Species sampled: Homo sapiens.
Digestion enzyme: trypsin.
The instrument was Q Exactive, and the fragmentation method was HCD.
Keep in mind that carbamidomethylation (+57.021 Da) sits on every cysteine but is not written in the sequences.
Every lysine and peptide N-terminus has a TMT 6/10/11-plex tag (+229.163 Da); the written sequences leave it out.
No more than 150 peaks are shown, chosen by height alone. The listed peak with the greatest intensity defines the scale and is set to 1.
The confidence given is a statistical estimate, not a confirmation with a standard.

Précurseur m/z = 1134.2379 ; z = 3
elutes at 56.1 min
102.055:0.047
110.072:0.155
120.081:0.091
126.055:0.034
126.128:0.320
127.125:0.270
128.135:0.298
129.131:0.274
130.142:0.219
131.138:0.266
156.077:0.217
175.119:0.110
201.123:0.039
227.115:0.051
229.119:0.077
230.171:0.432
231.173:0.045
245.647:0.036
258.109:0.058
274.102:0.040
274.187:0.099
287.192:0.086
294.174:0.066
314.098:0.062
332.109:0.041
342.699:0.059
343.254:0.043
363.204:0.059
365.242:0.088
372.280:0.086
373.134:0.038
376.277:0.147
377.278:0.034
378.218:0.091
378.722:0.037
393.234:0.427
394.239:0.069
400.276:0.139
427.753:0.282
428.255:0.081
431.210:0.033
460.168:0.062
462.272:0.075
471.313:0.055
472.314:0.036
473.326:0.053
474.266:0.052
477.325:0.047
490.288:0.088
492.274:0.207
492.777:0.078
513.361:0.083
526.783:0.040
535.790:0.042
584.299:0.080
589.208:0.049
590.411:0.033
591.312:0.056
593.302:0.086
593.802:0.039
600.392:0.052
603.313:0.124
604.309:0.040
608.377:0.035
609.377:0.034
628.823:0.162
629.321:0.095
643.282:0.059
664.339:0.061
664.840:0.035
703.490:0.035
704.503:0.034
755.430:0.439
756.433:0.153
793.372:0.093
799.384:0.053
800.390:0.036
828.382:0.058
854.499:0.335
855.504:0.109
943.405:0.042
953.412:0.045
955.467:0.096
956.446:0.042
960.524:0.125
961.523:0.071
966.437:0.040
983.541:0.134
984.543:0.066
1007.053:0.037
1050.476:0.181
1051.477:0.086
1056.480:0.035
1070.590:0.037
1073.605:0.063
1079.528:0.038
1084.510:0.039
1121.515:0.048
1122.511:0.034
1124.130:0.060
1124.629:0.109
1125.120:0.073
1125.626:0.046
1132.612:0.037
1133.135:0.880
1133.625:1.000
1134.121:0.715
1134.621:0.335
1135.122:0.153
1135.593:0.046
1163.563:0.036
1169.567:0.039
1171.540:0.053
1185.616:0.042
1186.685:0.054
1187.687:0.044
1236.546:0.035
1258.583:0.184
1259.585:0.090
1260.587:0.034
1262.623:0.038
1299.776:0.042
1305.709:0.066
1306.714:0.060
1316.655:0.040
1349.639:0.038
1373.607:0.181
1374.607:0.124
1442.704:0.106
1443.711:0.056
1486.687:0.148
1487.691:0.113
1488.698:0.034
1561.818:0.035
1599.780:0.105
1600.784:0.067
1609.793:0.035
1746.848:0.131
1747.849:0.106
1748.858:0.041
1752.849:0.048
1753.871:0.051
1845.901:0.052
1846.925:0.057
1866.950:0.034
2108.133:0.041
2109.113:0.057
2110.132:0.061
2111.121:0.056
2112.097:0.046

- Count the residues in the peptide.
  30 amino acid residues.

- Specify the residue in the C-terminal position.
  Histidine (H).

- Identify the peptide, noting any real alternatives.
  YPPPAVESDAADIVFLIDSSEGVRPDGFAH
Assignment confidence: high, 99%

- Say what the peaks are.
  102.055 imm(E)
110.072 imm(H)
120.081 imm(F)
126.128 tag reporter
127.125 tag reporter
128.135 tag reporter
129.131 tag reporter
130.142 tag reporter
131.138 tag reporter
156.077 y1
227.115 y2
230.171 intact tag
231.173 intact tag 13C
258.109 int. DAA
274.102 int. SDA
314.098 int. ESD-H2O
332.109 int. ESD
363.204 int. PPPA
365.242 a1
373.134 int. DAAD
393.234 b1
394.239 b1 13C
431.210 y4
462.272 int. PPPAV
490.288 b2
591.312 int. PPPAVE
643.282 y6
755.430 b5
756.433 b5 13C
799.384 y7
800.390 y7 13C
854.499 b6
855.504 b6 13C
955.467 y9
983.541 b7
984.543 b7 13C
1070.590 b8
1084.510 y10
1171.540 y11
1185.616 b9
1258.583 y12
1259.585 y12 13C
1260.587 y12 13C2
1373.607 y13
1374.607 y13 13C
1442.704 b12
1443.711 b12 13C
1486.687 y14
1487.691 y14 13C
1488.698 y14 13C2
1599.780 y15
1600.784 y15 13C
1746.848 y16
1747.849 y16 13C
1748.858 y16 13C2
1845.901 y17

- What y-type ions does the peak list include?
  y1, y2, y4, y6, y7, y9, y10, y11, y12, y13, y14, y15, y16 and y17.

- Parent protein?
  Collagen alpha-3(VI) chain (COL6A3, P12111), residues 1425 to 1454.